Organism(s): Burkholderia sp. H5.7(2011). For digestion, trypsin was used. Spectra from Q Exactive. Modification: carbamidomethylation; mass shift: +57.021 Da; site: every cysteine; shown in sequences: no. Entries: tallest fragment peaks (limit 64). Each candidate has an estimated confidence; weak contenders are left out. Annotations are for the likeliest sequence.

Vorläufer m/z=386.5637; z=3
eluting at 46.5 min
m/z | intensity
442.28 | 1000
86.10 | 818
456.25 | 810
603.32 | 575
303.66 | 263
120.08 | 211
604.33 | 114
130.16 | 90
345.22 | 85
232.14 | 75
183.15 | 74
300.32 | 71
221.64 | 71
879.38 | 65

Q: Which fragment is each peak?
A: immonium L/I at 86.10; immonium F at 120.08; y4++ at 221.64; y2 at 232.14; y3 at 345.22; y4 at 442.28; b4 at 456.25; b5 at 603.32

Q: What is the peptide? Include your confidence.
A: RALDFLPLGR
ID confidence: secure